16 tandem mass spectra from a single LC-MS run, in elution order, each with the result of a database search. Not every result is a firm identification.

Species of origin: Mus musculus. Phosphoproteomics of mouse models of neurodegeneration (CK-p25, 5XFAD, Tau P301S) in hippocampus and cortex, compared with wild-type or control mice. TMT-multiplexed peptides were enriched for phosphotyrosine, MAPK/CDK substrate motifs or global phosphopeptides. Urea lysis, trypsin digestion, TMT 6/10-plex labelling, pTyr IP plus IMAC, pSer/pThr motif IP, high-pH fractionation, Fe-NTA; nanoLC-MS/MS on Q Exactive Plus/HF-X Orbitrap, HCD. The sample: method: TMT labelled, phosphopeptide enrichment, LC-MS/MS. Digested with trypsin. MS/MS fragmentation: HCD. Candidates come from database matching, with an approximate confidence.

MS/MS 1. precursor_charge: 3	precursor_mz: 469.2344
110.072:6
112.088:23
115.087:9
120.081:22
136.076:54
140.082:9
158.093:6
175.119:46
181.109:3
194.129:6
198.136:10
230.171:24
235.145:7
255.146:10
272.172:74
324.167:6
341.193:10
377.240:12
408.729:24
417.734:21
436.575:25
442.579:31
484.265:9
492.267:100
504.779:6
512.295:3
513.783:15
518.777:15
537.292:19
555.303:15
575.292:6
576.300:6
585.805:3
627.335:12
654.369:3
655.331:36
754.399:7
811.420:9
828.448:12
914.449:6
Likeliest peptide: [TMT6plex]-FDYVGRS[Phospho]PR
ID confidence: 99%
Mods: a TMT 6/10/11-plex tag on the N-terminus and phosphorylation on S7; Calculated monoisotopic mass: 1404.6754 Da; Explained intensity: 72%; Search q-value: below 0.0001; Order not shown by the fragments: none
Peaks accounted for: 112.088 = Imm-R-NH3, 120.081 = Imm-F, 136.076 = Imm-Y, 158.093 = y1-NH3, 175.119 = y1, 230.171 = intact tag, 255.146 = y2-NH3, 272.172 = y2, 341.193 = y3-H3PO4, 377.240 = b1, 408.729 = y7-H3PO4 2+, 436.575 = p-H3PO4 3+, 484.265 = b6 2+, 492.267 = b2, 518.777 = b7-H3PO4 2+, 627.335 = a3, 655.331 = b3, 754.399 = b4, 811.420 = b5

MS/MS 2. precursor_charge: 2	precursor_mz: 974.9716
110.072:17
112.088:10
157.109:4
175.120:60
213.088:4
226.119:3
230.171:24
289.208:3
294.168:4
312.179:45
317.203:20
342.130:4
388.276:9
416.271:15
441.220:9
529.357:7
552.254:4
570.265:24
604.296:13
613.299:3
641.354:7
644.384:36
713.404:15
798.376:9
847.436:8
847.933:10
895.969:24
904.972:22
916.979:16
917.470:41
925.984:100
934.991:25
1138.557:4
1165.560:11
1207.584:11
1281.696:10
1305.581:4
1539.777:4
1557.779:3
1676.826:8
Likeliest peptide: [TMT6plex]-SVLDS[Phospho]PSRLDEEHR
ID confidence: 98%
Mods: a TMT 6/10/11-plex tag on the N-terminus and phosphorylation on S5; Calculated monoisotopic mass: 1947.9254 Da; Explained intensity: 71%; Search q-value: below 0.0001; Order not shown by the fragments: P6-R8, L9-D10
Peaks accounted for: 110.072 = Imm-H, 112.088 = Imm-R-NH3, 157.109 = y1-H2O, 175.120 = y1, 230.171 = intact tag, 289.208 = a1, 294.168 = y2-H2O, 312.179 = y2, 317.203 = b1, 388.276 = a2, 416.271 = b2, 441.220 = y3, 529.357 = b3, 552.254 = y4-H2O, 570.265 = y4, 604.296 = y10-H3PO4 2+, 641.354 = b10-H3PO4 2+, 644.384 = b4, 713.404 = b5-H3PO4, 798.376 = y6, 925.984 = p-H3PO4 2+, 1138.557 = y9, 1207.584 = y10-H3PO4, 1281.696 = b10-H3PO4, 1539.777 = b12-H3PO4

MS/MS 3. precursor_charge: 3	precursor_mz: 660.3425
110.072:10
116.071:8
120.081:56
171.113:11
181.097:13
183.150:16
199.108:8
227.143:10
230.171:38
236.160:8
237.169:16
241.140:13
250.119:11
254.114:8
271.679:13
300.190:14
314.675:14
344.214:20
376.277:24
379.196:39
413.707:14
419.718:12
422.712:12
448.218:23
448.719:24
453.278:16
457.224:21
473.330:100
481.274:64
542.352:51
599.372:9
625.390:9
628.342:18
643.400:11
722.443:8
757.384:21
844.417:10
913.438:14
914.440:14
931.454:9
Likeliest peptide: [TMT6plex]-NHFESSPLPTS[Phospho]PK[TMT6plex]
ID confidence: 98%
Mods: a TMT 6/10/11-plex tag on the N-terminus, phosphorylation on S11 and a TMT 6/10/11-plex tag on K13; Calculated monoisotopic mass: 1977.9967 Da; Explained intensity: 82%; Order not shown by the fragments: P7-L8, P9-S11
Peaks accounted for: 110.072 = Imm-H, 120.081 = Imm-F, 171.113 = int(PT-CO), 181.097 = int(PT-H2O), 199.108 = int(PT), 230.171 = intact tag, 237.169 = y2 2+, 241.140 = b2 2+, 271.679 = y3-H3PO4 2+, 314.675 = b3 2+, 344.214 = b1, 376.277 = y1, 379.196 = b4 2+, 413.707 = b5-H2O 2+, 419.718 = y5 2+, 422.712 = b5 2+, 453.278 = a2, 457.224 = b6-H2O 2+, 473.330 = y2, 481.274 = b2, 542.352 = y3-H3PO4, 628.342 = b3, 643.400 = y4-H3PO4, 757.384 = b4, 844.417 = b5, 913.438 = b6-H2O, 914.440 = b6-H2O isotope, 931.454 = b6

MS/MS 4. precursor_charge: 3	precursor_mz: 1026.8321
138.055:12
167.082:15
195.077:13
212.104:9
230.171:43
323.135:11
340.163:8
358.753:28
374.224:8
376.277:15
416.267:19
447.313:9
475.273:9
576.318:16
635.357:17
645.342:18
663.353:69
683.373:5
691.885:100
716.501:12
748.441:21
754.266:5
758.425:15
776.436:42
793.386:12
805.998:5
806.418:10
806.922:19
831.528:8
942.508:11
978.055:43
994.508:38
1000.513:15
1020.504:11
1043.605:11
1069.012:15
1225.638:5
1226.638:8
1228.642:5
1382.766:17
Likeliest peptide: [TMT6plex]-GSTTSIPS[Phospho]PQSDGGDPNQPDDRLAK[TMT6plex]
ID confidence: 90%
Could also be: [TMT6plex]-GSTTSIPSPQS[Phospho]DGGDPNQPDDRLAK[TMT6plex] (10%)
Positional isomers that this scan does not fully resolve.
Mods: a TMT 6/10/11-plex tag on the N-terminus, phosphorylation on S8 and a TMT 6/10/11-plex tag on K25; Calculated monoisotopic mass: 3077.4708 Da; Explained intensity: 72%; Order not shown by the fragments: G1-S2, P7-D12, G13-D15, P16-Q18, P19-D20, R22-L23
Peaks accounted for for the first candidate: 212.104 = int(PN), 230.171 = intact tag, 340.163 = int(PNQ), 358.753 = y4 2+, 374.224 = b2, 376.277 = y1, 416.267 = y5 2+, 447.313 = y2, 475.273 = b3, 576.318 = b4, 635.357 = a5, 645.342 = b5-H2O, 663.353 = b5, 683.373 = y10-NH3 2+, 691.885 = y10 2+, 716.501 = y4, 748.441 = a6, 758.425 = b6-H2O, 776.436 = b6, 806.418 = y13 2+, 806.922 = y13 2+ isotope, 831.528 = y5, 942.508 = b8-H3PO4, 1043.605 = y7, 1382.766 = y10

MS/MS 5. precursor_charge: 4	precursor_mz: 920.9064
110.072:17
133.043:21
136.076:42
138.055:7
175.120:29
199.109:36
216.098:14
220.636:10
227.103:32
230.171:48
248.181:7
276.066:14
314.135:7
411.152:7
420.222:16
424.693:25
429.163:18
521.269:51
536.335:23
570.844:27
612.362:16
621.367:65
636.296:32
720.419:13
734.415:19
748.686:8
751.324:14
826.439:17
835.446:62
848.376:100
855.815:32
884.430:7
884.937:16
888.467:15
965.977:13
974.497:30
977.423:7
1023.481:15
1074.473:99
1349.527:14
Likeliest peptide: [TMT6plex]-LEK[TMT6plex]QNS[Phospho]TPESDYDNTAC[Carbamidomethyl]DPEPDDTGSTR
ID confidence: 65%
Could also be: [TMT6plex]-LEK[TMT6plex]QNST[Phospho]PESDYDNTAC[Carbamidomethyl]DPEPDDTGSTR (30%)
Positional isomers that this scan does not fully resolve.
Peaks accounted for for the first candidate: 133.043 = Imm-C(cam), 136.076 = Imm-Y, 175.120 = y1, 199.109 = int(TP), 216.098 = int(NT), 227.103 = int(PE), 230.171 = intact tag, 276.066 = int(C[Carbamidomethyl]D), 314.135 = int(PES), 420.222 = y4, 424.693 = y8 2+, 429.163 = int(PESD), 521.269 = y5, 536.335 = b5 2+, 570.844 = b6-H3PO4 2+, 621.367 = b7-H3PO4 2+, 636.296 = y6, 734.415 = b9-H3PO4 2+, 751.324 = y7, 835.446 = b11-H3PO4 2+, 848.376 = y8, 884.430 = b11 2+, 974.497 = b13-H3PO4 2+, 977.423 = y9, 1023.481 = b13 2+, 1074.473 = y10, 1349.527 = y12

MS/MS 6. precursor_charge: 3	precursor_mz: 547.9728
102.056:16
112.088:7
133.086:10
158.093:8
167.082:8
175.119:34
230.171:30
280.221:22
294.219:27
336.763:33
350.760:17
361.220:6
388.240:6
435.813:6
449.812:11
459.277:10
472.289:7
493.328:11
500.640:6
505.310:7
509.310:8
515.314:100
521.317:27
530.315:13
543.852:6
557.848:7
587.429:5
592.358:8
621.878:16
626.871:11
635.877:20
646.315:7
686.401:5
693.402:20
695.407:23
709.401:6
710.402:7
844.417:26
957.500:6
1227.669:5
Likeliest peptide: [TMT6plex]-K[TMT6plex]LPTSES[Phospho]SVR
ID confidence: 98%
Mods: a TMT 6/10/11-plex tag on the N-terminus, a TMT 6/10/11-plex tag on K1 and phosphorylation on S7; Calculated monoisotopic mass: 1640.8904 Da; Explained intensity: 57%; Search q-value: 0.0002; Order not shown by the fragments: P3-T4, S8-V9
Peaks accounted for: 102.056 = Imm-E, 112.088 = Imm-R-NH3, 158.093 = y1-NH3, 175.119 = y1, 230.171 = intact tag, 294.219 = b1 2+, 350.760 = b2 2+, 361.220 = y3, 449.812 = b4 2+, 493.328 = b5 2+, 515.314 = p-H3PO4 3+, 557.848 = b6 2+, 587.429 = b1, 592.358 = b7-H3PO4 2+, 635.877 = b8-H3PO4 2+, 646.315 = y6-H3PO4, 844.417 = y8-H3PO4, 957.500 = y9-H3PO4

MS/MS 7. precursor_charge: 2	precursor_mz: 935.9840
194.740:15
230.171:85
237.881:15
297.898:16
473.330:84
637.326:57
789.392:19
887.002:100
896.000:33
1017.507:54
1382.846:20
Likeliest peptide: [TMT6plex]-GSAQESLDTIS[Phospho]PK[TMT6plex]
ID confidence: 85%
Mods: a TMT 6/10/11-plex tag on the N-terminus, phosphorylation on S11 and a TMT 6/10/11-plex tag on K13; Calculated monoisotopic mass: 1869.9491 Da; Explained intensity: 69%; Order not shown by the fragments: G1-S6, L7-D8, T9-S11, P12-K13
Peaks accounted for: 230.171 = intact tag, 473.330 = y2, 789.392 = b6, 887.002 = p-H3PO4 2+, 1017.507 = b8

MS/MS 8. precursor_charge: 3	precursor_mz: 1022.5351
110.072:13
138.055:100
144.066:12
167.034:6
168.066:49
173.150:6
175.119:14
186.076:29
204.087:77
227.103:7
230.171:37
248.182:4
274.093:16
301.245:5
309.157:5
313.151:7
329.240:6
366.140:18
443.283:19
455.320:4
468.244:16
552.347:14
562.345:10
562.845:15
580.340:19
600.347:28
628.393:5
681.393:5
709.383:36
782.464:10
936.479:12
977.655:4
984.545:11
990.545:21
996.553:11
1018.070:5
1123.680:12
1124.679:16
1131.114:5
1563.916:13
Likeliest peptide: [TMT6plex]-VNHEPEPASGASPGATIPK[TMT6plex]S[Phospho]PSQLR
ID confidence: 90%
Mods: a TMT 6/10/11-plex tag on the N-terminus, a TMT 6/10/11-plex tag on K19 and phosphorylation on S20; Calculated monoisotopic mass: 3064.5749 Da; Explained intensity: 36%; Order not shown by the fragments: P5-E6, P7-S20, P21-L24
Peaks accounted for: 110.072 = Imm-H, 175.119 = y1, 230.171 = intact tag, 301.245 = a1, 313.151 = int(PSQ), 329.240 = b1, 443.283 = b2, 468.244 = b6 2+, 552.347 = a3, 562.345 = y8-H3PO4 2+, 580.340 = b3, 600.347 = y5, 681.393 = a4, 709.383 = b4, 1123.680 = y8-H3PO4, 1124.679 = y8-H3PO4 isotope

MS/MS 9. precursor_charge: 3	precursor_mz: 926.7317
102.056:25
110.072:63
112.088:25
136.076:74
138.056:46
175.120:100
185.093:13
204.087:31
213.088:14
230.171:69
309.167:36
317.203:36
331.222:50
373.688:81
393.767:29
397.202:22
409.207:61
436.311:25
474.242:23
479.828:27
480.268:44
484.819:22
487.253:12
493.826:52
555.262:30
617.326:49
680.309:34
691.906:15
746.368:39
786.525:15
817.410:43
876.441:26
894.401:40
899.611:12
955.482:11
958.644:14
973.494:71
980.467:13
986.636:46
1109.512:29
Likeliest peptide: [TMT6plex]-SYHEAYEPDYGGGYS[Phospho]PSYDRR
ID confidence: 90%
Could also be: [TMT6plex]-SYHEAYEPDYGGGYSPS[Phospho]YDRR (5%)
Positional isomers that this scan does not fully resolve.
Mods: a TMT 6/10/11-plex tag on the N-terminus and phosphorylation on S15; Calculated monoisotopic mass: 2777.1598 Da; Explained intensity: 65%; Order not shown by the fragments: P8-S15, P16-D19
Peaks accounted for for the first candidate: 102.056 = Imm-E, 110.072 = Imm-H, 112.088 = Imm-R-NH3, 136.076 = Imm-Y, 175.120 = y1, 185.093 = int(PS), 213.088 = int(PD), 230.171 = intact tag, 309.167 = b3 2+, 317.203 = b1, 331.222 = y2, 373.688 = b4 2+, 397.202 = y6 2+, 409.207 = b5 2+, 480.268 = b2, 555.262 = b7 2+, 617.326 = b3, 680.309 = y12-H3PO4 2+, 746.368 = b4, 817.410 = b5, 980.467 = b6, 1109.512 = b7

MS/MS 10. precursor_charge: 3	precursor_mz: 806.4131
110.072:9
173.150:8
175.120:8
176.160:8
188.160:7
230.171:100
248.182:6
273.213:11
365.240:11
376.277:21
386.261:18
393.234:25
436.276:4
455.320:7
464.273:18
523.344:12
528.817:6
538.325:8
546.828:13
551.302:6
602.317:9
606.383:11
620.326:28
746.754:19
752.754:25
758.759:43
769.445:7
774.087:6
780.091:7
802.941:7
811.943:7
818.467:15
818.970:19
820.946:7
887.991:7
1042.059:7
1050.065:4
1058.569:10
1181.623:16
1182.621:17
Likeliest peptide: [TMT6plex]-YASSPK[TMT6plex]PNNS[Phospho]YM[Oxidation]FK[TMT6plex]
ID confidence: 55%
Could also be: [TMT6plex]-YASSPK[TMT6plex]PNNSY[Phospho]M[Oxidation]FK[TMT6plex] (25%); [TMT6plex]-YASS[Phospho]PK[TMT6plex]PNNSYM[Oxidation]FK[TMT6plex] (5%)
Positional isomers that this scan does not fully resolve.
Peaks accounted for for the first candidate: 230.171 = intact tag, 365.240 = a1, 376.277 = y1, 393.234 = b1, 436.276 = a2, 464.273 = b2, 523.344 = y2, 546.828 = b6 2+, 551.302 = b3, 606.383 = y3-CH4SO, 620.326 = b4-H2O, 769.445 = y4-CH4SO

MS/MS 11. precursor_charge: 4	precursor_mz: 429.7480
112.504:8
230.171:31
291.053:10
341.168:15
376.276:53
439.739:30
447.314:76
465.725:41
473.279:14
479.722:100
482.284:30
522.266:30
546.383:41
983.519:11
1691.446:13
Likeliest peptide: [TMT6plex]-QRS[Phospho]YNLVVAK[TMT6plex]
ID confidence: 60%
Could also be: [TMT6plex]-QRSY[Phospho]NLVVAK[TMT6plex] (40%)
Positional isomers that this scan does not fully resolve.
Peaks accounted for for the first candidate: 230.171 = intact tag, 341.168 = b3 2+, 376.276 = y1, 447.314 = y2, 479.722 = b5 2+, 546.383 = y3

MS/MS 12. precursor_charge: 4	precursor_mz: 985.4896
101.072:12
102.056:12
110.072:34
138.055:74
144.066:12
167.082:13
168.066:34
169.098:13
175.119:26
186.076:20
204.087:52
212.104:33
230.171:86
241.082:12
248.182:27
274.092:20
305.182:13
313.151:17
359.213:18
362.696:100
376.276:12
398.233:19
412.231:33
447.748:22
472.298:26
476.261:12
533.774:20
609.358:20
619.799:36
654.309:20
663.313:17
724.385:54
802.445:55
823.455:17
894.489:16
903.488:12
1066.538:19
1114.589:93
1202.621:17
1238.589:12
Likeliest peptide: [TMT6plex]-EIHDVAGDGDSLGSPGPTRS[Phospho]PSLGNVPNTPASTISAR
ID confidence: 30%
Could also be: [TMT6plex]-EIHDVAGDGDSLGS[Phospho]PGPTRSPSLGNVPNTPASTISAR (30%); [TMT6plex]-EIHDVAGDGDSLGSPGPTRSPS[Phospho]LGNVPNTPASTISAR (10%); [TMT6plex]-EIHDVAGDGDS[Phospho]LGSPGPTRSPSLGNVPNTPASTISAR (10%)
Positional isomers that this scan does not fully resolve.
Peaks accounted for for the first candidate: 102.056 = Imm-E, 110.072 = Imm-H, 169.098 = int(PA), 175.119 = y1, 212.104 = int(PN), 230.171 = intact tag, 305.182 = b3 2+, 313.151 = int(PNT), 359.213 = b1, 362.696 = b4 2+, 412.231 = b5 2+, 447.748 = b6 2+, 472.298 = b2, 476.261 = b7 2+, 533.774 = b8 2+, 609.358 = b3, 619.799 = b10 2+, 654.309 = b11-H2O 2+, 663.313 = b11 2+, 724.385 = b4, 802.445 = y8, 823.455 = b5, 894.489 = b6, 903.488 = y9, 1066.538 = b8, 1114.589 = y11, 1238.589 = b10

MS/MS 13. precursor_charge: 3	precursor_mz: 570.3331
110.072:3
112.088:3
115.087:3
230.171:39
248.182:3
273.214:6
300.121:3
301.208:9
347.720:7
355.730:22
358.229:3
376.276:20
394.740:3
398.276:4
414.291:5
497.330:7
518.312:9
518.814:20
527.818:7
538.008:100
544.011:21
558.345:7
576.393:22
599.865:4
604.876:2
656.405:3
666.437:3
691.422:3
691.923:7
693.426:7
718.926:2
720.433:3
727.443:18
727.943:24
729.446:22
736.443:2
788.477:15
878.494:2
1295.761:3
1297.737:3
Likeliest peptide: [TMT6plex]-AIT[Phospho]GRIPDSLK[TMT6plex]
ID confidence: 99%
Mods: a TMT 6/10/11-plex tag on the N-terminus, phosphorylation on T3 and a TMT 6/10/11-plex tag on K11; Calculated monoisotopic mass: 1707.9690 Da; Explained intensity: 37%; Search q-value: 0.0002; Order not shown by the fragments: T3-I6, S9-L10
Peaks accounted for: 112.088 = Imm-R-NH3, 230.171 = intact tag, 273.214 = a1, 300.121 = int(PDS), 301.208 = b1, 355.730 = b5-H3PO4 2+, 376.276 = y1, 394.740 = y5 2+, 414.291 = b2, 497.330 = b3-H3PO4, 518.312 = b8-H3PO4 2+, 576.393 = y3, 691.422 = y4, 788.477 = y5

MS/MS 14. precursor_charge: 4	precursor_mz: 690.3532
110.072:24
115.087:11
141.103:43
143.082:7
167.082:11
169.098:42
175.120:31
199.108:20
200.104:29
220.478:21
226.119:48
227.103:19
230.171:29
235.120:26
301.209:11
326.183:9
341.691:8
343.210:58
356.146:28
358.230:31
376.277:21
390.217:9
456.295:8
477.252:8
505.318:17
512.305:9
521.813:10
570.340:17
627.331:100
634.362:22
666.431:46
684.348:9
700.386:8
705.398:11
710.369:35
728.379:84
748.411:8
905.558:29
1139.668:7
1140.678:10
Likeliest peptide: [TMT6plex]-AGPGDTPAGAAAPEEPHGLS[Phospho]PLLPAR
ID confidence: 90%
Mods: a TMT 6/10/11-plex tag on the N-terminus and phosphorylation on S20; Calculated monoisotopic mass: 2757.3690 Da; Explained intensity: 85%; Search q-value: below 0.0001; Order not shown by the fragments: P3-G4, P7-S20, P21-L22, P24-A25
Peaks accounted for: 110.072 = Imm-H, 115.087 = int(AA-CO), 141.103 = int(PA-CO), 143.082 = int(AA), 169.098 = int(PA), 175.120 = y1, 199.108 = int(TP), 200.104 = int(AGA), 226.119 = int(PAG), 227.103 = int(PE), 230.171 = intact tag, 235.120 = int(PH), 301.209 = b1, 326.183 = y3-NH3, 343.210 = y3, 356.146 = int(PEE), 358.230 = b2, 456.295 = y4, 512.305 = b4, 521.813 = y10-H3PO4 2+, 570.340 = y11-H3PO4 2+, 627.331 = b5, 666.431 = y6, 700.386 = a6, 710.369 = b6-H2O, 728.379 = b6, 905.558 = y9-H3PO4, 1139.668 = y11-H3PO4, 1140.678 = y11-H3PO4 isotope

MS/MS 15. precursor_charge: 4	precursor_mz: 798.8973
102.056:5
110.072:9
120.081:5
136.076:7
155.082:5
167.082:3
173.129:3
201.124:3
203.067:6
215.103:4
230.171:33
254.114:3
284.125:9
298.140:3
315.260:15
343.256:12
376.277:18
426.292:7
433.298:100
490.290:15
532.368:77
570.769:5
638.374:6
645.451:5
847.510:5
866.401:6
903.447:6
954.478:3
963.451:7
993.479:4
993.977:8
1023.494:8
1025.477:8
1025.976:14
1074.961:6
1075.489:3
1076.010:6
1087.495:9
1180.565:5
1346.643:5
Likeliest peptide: [TMT6plex]-IM[Oxidation]PDSNDS[Phospho]PPAEREPGEVVDSLVGK[TMT6plex]
ID confidence: 90%
Mods: a TMT 6/10/11-plex tag on the N-terminus, oxidation on M2, phosphorylation on S8 and a TMT 6/10/11-plex tag on K25; Calculated monoisotopic mass: 3191.5463 Da; Explained intensity: 80%; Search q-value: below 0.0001; Order not shown by the fragments: P3-N6, D7-V19, D20-S21
Peaks accounted for: 102.056 = Imm-E, 155.082 = int(PG), 173.129 = int(SL-CO), 201.124 = int(SL), 203.067 = int(DS), 215.103 = int(VD), 230.171 = intact tag, 284.125 = int(EPG), 298.140 = int(PAE), 315.260 = a1, 343.256 = b1, 376.277 = y1, 426.292 = b2-CH4SO, 433.298 = y2, 490.290 = b2, 532.368 = y3, 638.374 = b4-CH4SO, 645.451 = y4, 847.510 = y6, 903.447 = b6, 954.478 = b7-CH4SO, 1025.477 = b17-H3PO4 2+, 1025.976 = b17-H3PO4 2+ isotope, 1087.495 = b8-H3PO4

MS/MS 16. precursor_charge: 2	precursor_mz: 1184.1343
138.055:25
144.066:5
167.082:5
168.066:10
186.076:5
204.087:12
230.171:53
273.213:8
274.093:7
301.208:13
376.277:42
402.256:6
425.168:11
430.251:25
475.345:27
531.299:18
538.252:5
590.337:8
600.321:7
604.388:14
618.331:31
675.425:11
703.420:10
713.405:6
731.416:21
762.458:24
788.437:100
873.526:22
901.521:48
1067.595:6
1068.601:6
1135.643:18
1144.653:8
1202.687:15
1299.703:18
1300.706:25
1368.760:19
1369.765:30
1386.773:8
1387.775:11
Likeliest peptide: [TMT6plex]-AETSLGIPS[Phospho]PTEISAEVK[TMT6plex]
ID confidence: 99%
Mods: a TMT 6/10/11-plex tag on the N-terminus, phosphorylation on S9 and a TMT 6/10/11-plex tag on K18; Calculated monoisotopic mass: 2366.2388 Da; Explained intensity: 77%; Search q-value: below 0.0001; Order not shown by the fragments: P8-S9, P10-I13
Peaks accounted for: 230.171 = intact tag, 273.213 = a1, 301.208 = b1, 376.277 = y1, 402.256 = a2, 430.251 = b2, 475.345 = y2, 531.299 = b3, 590.337 = a4, 600.321 = b4-H2O, 604.388 = y3, 618.331 = b4, 675.425 = y4, 703.420 = a5, 713.405 = b5-H2O, 731.416 = b5, 762.458 = y5, 788.437 = b6, 873.526 = a7, 901.521 = b7, 1067.595 = b9-H3PO4, 1068.601 = b9-H3PO4 isotope, 1202.687 = y9, 1368.760 = y11-H3PO4, 1369.765 = y11-H3PO4 isotope